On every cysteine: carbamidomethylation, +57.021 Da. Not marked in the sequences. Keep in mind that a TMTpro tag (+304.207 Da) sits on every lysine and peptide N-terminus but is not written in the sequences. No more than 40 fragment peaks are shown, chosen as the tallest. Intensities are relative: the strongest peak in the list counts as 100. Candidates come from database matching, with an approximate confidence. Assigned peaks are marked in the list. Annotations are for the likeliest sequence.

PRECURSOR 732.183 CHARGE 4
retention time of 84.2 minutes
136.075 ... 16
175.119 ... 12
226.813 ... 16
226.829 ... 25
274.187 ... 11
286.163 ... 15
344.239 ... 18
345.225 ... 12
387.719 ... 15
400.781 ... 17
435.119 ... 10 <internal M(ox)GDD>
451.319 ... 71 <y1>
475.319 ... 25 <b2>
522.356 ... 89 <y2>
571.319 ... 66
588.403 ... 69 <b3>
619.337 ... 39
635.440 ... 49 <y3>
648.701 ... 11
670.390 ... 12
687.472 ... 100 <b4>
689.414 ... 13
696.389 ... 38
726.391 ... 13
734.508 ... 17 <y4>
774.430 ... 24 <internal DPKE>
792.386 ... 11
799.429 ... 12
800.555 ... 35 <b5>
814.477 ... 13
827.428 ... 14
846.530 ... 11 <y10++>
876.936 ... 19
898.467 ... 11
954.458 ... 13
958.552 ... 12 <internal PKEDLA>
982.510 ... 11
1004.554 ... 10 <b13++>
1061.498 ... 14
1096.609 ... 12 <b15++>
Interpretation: AVIVIM(ox)GDDPKEDLAVLAK
How sure: firm, 99%
Modifications: oxidation on M6 | Chemical formula: C113[13C]21H228N24[15N]6O38S | Calculated mass: 2924.7078 Da | Cleavages seen: 10 of 18 | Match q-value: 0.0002 | Observed mass: 2924.703 Da

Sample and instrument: Protease for the digest: trypsin. Instrument = Orbitrap Fusion Lumos.